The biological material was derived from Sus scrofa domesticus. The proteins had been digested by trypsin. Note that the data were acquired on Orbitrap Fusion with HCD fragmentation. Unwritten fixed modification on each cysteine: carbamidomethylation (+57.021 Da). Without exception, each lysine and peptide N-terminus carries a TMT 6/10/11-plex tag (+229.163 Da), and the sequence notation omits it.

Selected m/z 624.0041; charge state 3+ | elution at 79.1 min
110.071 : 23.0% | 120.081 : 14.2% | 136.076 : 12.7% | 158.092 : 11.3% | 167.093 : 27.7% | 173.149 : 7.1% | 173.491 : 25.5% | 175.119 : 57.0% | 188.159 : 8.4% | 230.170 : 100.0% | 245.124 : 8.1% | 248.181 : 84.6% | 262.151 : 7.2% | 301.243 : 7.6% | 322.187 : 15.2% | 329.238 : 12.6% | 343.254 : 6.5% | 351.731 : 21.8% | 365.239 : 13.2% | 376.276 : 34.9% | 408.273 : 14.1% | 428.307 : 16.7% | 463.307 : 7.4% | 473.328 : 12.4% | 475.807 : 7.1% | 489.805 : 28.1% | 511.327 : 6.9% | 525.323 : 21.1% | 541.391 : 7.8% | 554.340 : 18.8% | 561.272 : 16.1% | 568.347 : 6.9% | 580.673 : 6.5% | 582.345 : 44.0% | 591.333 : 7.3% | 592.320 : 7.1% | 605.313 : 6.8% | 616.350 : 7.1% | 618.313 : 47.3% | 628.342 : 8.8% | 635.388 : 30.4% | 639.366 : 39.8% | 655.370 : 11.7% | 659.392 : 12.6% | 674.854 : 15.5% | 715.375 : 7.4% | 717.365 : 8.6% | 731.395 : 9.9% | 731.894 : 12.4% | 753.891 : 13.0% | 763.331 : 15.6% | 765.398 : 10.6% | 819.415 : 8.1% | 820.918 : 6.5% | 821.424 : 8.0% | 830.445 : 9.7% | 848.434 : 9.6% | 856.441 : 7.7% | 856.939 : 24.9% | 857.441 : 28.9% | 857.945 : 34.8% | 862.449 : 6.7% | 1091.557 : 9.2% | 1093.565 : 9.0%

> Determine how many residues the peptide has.
12 residues in total.

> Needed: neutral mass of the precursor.
It is 1868.990 Da, since (m/z − 1.00728) × 3 gives that value.

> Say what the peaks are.
imm F 120.08, y1-NH3 158.09, y1 175.12, intact tag 230.17, y2-NH3 245.12, y2 262.15, y7++ 554.34, b3 561.27, b7++ 618.31, y5 635.39, y9++ 655.37, b8++ 674.85, b9++ 731.40, b9++ isotope 731.89, b5 763.33

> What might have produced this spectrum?
SEDSDKDILFSR
Estimated probability: 99%

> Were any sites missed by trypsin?
1; cleavage was missed after K6.